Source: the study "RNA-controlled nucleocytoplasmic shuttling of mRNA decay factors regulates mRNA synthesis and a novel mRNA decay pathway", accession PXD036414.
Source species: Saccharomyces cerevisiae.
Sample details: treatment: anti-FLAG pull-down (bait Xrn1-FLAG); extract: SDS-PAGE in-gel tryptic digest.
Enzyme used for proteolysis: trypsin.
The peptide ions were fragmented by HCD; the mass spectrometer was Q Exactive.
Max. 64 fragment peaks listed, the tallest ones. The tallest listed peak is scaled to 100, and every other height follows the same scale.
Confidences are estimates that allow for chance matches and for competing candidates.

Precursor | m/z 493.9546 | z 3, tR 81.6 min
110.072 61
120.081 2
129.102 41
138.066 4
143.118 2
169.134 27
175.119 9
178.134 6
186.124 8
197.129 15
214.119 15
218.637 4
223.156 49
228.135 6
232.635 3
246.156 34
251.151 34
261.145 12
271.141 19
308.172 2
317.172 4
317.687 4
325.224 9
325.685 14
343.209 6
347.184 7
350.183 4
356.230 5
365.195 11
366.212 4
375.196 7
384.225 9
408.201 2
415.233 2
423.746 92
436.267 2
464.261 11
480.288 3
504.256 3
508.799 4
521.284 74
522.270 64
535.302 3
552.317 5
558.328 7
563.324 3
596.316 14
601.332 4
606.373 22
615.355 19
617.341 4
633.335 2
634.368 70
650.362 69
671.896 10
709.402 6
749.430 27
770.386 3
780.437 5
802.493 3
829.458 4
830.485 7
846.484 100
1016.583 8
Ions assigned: y1 +R (175.119), y2 +A (246.156), y3 +E (375.196), y4 +F (522.270), y5 +K (650.362), y5^2 (325.685), y6 +V (749.430), y7 +P (846.484), y7^2 (423.746), y8^2 +I (480.288), y9 +G (1016.583), y9^2 (508.799), y10^2 +V (558.328), y11^2 +N (615.355), y12^2 +I (671.896), b2 +HI (251.151), b3 +N (365.195), b4 +V (464.261), b4^2 (232.635), b5 +G (521.284), b5^2 (261.145), b6 +I (634.368), b6^2 (317.687), b7^2 +P (366.212), b8 +V (830.485), y5-NH3 (633.335), y5-NH3^2 (317.172), y7-NH3 (829.458), y7-NH3^2 (415.233), b3-H2O (347.184), b5-NH3 (504.256), b6-NH3 (617.341), a2 (223.156), a4 (436.267), a6 (606.373), a8 (802.493), int. PV-CO (169.134), int. NV-CO (186.124), int. PV (197.129), int. NV (214.119), int. IN (228.135), int. NVG (271.141), int. PVK (325.224), int. INVG (384.225), int. PVKFE (601.332), H immonium (110.072), F immonium (120.081)
Ranked matches:
  HINVGIPVKFEAR: very high
Mods: none
Chemical formula: C68H110N20O17
Error: +4.2 ppm
Protein's organism: Saccharomyces cerevisiae
Observed mass: 1478.842 Da
Stretches of unproven order: none